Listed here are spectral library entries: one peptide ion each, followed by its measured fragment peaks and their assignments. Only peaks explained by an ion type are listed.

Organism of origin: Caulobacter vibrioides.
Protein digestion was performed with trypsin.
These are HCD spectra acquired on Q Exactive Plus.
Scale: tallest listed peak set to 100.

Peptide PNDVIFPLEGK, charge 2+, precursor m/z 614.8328
86.097 100 L/I immonium
120.081 15 F immonium
129.102 42 y1-H2O
184.108 13 a2
204.134 19 y2
212.103 40 b2
327.129 82 b3
333.176 21 y3
340.188 16 internal PLE
398.202 38 a4
426.198 40 b4
543.311 99 y5
690.379 43 y6
803.462 13 y7
Confidence: confident

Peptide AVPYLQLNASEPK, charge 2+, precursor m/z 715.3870
101.072 3 Q immonium
129.102 14 y1-H2O
136.076 13 Y immonium
143.118 50 a2
147.113 4 y1
171.113 17 b2
226.155 11 y2-H2O
233.128 100 internal PY-CO
242.149 9 internal LQ
244.165 72 y2
261.123 90 internal PY
268.167 4 b3
355.194 3 y3-H2O
374.208 27 internal PYL
460.239 10 y4
502.264 13 internal PYLQ
531.277 12 y5
615.350 9 internal PYLQL
630.335 53 y11++
645.321 23 y6
758.402 40 y7
869.438 13 y8-NH3
886.459 38 y8
982.520 3 y9-NH3
999.546 59 y9
1162.611 24 y10
1259.667 21 y11
Confidence: confident